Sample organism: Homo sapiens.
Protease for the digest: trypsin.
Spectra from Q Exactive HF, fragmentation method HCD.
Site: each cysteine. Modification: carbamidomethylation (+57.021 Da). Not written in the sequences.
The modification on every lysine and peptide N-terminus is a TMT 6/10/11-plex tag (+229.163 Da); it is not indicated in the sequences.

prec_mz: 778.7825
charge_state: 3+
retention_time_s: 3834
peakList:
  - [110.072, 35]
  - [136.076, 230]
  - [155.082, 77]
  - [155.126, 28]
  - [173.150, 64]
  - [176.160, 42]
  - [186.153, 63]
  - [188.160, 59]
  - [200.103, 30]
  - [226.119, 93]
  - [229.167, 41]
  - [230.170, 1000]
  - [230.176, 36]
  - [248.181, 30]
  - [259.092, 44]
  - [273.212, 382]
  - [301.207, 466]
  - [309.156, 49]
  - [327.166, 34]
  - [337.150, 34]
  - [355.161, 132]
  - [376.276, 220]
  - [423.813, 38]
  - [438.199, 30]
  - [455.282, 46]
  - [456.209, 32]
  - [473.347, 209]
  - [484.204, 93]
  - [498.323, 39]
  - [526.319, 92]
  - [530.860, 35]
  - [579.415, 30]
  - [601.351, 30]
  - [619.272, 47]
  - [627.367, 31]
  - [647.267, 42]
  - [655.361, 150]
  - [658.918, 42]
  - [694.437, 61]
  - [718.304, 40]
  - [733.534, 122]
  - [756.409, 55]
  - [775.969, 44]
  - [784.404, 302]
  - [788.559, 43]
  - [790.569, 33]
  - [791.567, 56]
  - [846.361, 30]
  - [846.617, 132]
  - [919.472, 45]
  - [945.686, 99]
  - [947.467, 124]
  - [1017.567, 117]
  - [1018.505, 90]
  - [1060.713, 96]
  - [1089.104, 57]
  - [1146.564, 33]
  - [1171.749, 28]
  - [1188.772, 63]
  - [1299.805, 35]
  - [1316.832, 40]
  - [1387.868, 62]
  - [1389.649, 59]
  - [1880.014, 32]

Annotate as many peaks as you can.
{"y1 +K": 376.276, "y2 +K": 733.534, "y3 +L": 846.617, "y3²⁺": 423.813, "y4 +V": 945.686, "y4²⁺": 473.347, "y5 +D": 1060.713, "y5²⁺": 530.860, "y6 +Q": 1188.772, "y7 +Q": 1316.832, "y7²⁺": 658.918, "y8 +A": 1387.868, "y8²⁺": 694.437, "y9²⁺ +Y": 775.969, "y14²⁺": 1017.567, "b1 +A": 301.207, "b3 +PG": 455.282, "b4 +A": 526.319, "b5 +E": 655.361, "b6 +E": 784.404, "b7 +Y": 947.467, "b8 +A": 1018.505, "b9 +Q": 1146.564, "b11 +QD": 1389.649, "y6-NH3": 1171.749, "y7-NH3": 1299.805, "a1": 273.212, "a4": 498.323, "a5": 627.367, "a6": 756.409, "a7": 919.472, "int(PG)": 155.082, "int(AQ)": 200.103, "int(PGA)": 226.119, "int(EE)": 259.092, "int(PGAE)": 355.161, "int(PGAEE)": 484.204, "int(PGAEEY)": 647.267, "immonium Y": 136.076, "cleaved tag": 230.170}

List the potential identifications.
APGAEEYAQQDVLKK
How sure: near certain
Alternative assignments: none in contention

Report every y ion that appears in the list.
y1, y2, y3, y4, y5, y6, y7, y8, y9 and y14.

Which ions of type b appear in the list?
b1, b3, b4, b5, b6, b7, b8, b9 and b11.

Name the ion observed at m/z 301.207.
The signal at m/z 301.207 is annotated b1: the first residue (A), charge 1+.

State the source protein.
2',3'-cyclic-nucleotide 3'-phosphodiesterase (CNP, P09543), residues 262 to 276.